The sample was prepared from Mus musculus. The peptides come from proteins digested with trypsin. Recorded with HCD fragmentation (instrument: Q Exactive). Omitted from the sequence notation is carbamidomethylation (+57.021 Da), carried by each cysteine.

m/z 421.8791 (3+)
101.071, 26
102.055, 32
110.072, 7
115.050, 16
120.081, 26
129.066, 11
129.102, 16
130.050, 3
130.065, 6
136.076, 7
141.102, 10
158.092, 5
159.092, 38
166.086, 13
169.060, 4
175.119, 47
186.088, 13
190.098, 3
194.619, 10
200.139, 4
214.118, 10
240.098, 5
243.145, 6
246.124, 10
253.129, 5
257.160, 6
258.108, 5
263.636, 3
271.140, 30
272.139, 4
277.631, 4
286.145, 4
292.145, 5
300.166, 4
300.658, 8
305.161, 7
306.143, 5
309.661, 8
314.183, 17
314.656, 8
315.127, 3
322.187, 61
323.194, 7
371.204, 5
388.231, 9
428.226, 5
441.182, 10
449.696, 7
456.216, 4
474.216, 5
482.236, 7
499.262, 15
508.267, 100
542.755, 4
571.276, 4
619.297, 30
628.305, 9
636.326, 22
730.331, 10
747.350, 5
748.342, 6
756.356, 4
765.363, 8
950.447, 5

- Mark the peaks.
  175.119 is y1; 322.187 is y2; 508.267 is y3; 636.326 is y4; 765.363 is y5; 950.447 is y7; 314.183 is b2; 371.204 is b3; 499.262 is b4; 628.305 is b5; 314.656 is b5²⁺; 756.356 is b6; 158.092 is y1-NH3; 305.161 is y2-NH3; 246.124 is y3-NH3²⁺; 619.297 is y4-NH3; 747.350 is y5-H2O; 748.342 is y5-NH3; 482.236 is b4-NH3; 306.143 is b5-NH3²⁺; 186.088 is internal GQ; 240.098 is internal QE-H2O; 258.108 is internal QE; 300.166 is internal K[GG]G; 428.226 is internal K[GG]GQ; 101.071 is immonium Q; 102.055 is immonium E; 120.081 is immonium F; 159.092 is immonium W

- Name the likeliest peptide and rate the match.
  AK[GG]GQEQWFR
P(correct): 99%

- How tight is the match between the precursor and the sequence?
  The expected m/z is 421.8791, making the error -0.1 ppm.

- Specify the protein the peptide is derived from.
  H-2 class I histocompatibility antigen, D-B alpha chain (H2-D1, P01899), residues 91 to 99 (shared; other genes: 3).

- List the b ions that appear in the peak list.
  b2, b3, b4, b5 and b6.

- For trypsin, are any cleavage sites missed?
  No missed cleavages.